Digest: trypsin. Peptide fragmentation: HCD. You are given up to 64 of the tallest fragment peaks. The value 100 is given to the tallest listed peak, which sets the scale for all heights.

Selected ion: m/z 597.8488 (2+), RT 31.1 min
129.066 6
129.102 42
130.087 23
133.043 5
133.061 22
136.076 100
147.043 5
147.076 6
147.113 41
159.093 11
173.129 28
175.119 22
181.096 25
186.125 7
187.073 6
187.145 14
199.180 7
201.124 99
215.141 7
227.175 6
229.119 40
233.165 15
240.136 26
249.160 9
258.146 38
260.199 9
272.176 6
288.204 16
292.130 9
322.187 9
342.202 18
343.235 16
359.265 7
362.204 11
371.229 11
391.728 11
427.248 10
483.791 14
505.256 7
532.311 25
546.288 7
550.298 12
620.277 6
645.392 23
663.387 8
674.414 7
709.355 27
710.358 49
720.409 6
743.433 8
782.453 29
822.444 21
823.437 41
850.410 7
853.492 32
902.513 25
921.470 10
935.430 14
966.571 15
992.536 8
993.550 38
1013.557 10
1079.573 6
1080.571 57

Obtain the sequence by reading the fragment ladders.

Precursor m/z = 597.8488, charge = 2+, neutral mass = 1193.683 Da.

The y-ion series, read from the C-terminus, with a start of 19.018 (water plus a proton):
y1 147.113: +128.095 = K
y3 362.204: +215.091 = a gap consistent with N + T, or Q + S
y5 532.311: +170.107 = a gap consistent with A + V, or G + L/I
y6 645.392: +113.081 = L/I
y7 782.453: +137.061 = H
y8 853.492: +71.039 = A
y9 966.571: +113.079 = L/I
What is left from the last y ion to MH+: 228.12 = a gap consistent with D + L/I, or E + V

b ladder as read from the N-terminus, with a proton (1.007) as the base:
b2 229.119: +228.112 = a gap consistent with D + L/I, or E + V, or M + P
b3 342.202: +113.083 = L/I
b5 550.298: +208.096 = a gap consistent with A + H
b6 663.387: +113.089 = L/I
b7 720.409: +57.022 = G

The complement of y 362.204 lies 113.08 from b 720.409: L/I

From these steps alone: [228.112 Da]LAHLGL[215.091 Da]K. L = Leu or Ile.

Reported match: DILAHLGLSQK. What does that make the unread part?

Gap 228.112 -> DI (228.111)
Gap 215.091 -> SQ (215.091)
Calculated mass 1193.677 Da; observed 1193.683 Da.

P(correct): 99%
Ion assignments: a2 (201.124), y1-H2O (129.102), y1 (147.113), b2 (229.119), y2-NH3 (258.146), y8 (853.492), y7 (782.453), b9-H2O (902.513), y5 (532.311), y6 (645.392), y1-NH3 (130.087), b3 (342.202), y9 (966.571), y9++ (483.791), b5 (550.298), y7++ (391.728), y3 (362.204), y8++ (427.248), int. LAH (322.187), b6 (663.387), b7 (720.409)
Further peaks fit a co-eluting peptide: ISGLIYEEIR (2+), giving y1 (175.119), y2 (288.204), b4 (371.229), y4 (546.288), y5 (709.355), y8 (992.536), y9 (1079.573)